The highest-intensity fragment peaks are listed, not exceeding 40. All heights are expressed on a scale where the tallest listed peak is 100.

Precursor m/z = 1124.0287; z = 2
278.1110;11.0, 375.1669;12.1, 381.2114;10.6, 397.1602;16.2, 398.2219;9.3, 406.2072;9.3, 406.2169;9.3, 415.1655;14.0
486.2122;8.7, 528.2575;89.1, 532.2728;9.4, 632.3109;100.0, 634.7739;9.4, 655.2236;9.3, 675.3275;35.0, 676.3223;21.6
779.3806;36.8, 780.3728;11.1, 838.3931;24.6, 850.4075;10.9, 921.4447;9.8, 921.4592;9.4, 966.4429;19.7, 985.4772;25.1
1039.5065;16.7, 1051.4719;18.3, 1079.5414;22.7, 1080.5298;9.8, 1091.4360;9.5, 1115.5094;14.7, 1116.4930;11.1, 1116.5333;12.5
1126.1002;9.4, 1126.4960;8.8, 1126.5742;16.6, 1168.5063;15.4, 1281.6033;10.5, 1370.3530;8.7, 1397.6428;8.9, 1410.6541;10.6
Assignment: NYHIFYQMC(pam)SAAFPEVQK
P(correct): 25%
Other candidates: something unlisted - 75%
What each peak is: 1281.6033 -> y11, 985.4772 -> y16²⁺, 278.1110 -> b2 +NY, 415.1655 -> b3 +H, 528.2575 -> b4 +I, 675.3275 -> b5 +F, 838.3931 -> b6 +Y, 966.4429 -> b7 +Q, 397.1602 -> b3-H2O, 1115.5094 -> parent-NH3²⁺, 398.2219 -> internal HIF

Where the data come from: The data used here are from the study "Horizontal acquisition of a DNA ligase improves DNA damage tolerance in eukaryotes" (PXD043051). Sample source (organism): Adineta vaga. Sample details: material: whole animal soluble protein extract. The proteins were cleaved with trypsin. Instrument of acquisition: timsTOF Pro.